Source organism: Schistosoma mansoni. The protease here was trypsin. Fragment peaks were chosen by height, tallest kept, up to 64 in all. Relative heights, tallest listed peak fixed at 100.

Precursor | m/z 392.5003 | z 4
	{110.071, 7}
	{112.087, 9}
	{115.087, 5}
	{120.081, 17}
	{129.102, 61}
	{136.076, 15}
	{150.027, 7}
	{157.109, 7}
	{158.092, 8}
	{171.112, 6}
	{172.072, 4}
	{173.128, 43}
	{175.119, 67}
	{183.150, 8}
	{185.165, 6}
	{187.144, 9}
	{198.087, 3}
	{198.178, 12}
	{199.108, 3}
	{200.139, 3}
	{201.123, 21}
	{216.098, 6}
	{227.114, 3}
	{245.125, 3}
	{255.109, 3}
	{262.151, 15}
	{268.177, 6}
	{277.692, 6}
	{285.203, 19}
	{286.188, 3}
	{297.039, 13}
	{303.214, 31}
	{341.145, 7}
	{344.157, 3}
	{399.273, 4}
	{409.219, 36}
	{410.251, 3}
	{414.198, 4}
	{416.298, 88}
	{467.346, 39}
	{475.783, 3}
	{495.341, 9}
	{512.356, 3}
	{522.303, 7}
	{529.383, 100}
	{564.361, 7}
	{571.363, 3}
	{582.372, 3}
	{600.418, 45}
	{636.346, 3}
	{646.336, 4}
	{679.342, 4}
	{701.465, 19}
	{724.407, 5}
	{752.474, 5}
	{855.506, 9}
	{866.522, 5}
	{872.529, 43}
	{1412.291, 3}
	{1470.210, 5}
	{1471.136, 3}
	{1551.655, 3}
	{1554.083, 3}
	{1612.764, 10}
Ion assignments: y1 +R = 175.119, y2 +K = 303.214, y3 +L = 416.298, y4 +I = 529.383, y5 +A = 600.418, y6 +T = 701.465, y8 +GN = 872.529, b2 +RK = 285.203, b4 +PI = 495.341, b5 +S = 582.372, b7 +LG = 752.474, b8 +N = 866.522, y1-H2O = 157.109, y1-NH3 = 158.092, y2-NH3 = 286.188, y3-NH3 = 399.273, y3-NH3 2+ = 200.139, y4-NH3 = 512.356, y8-NH3 = 855.506, b2-NH3 = 268.177, b5-H2O = 564.361, a4 = 467.346, int. LG = 171.112, int. GN = 172.072, int. IS-CO = 173.128, int. NT-H2O = 198.087, int. IS = 201.123, int. NT = 216.098, int. GNTA = 344.157, imm(R-NH3) = 112.087
Call: RKPISLGNTAILKR, probability 99%
Chemical formula: C69H127N23O18
Share of listed intensity explained: 67%
Backbone bonds with an ion: 11 of 13
Organism: Schistosoma mansoni
Observed mass: 1565.972 Da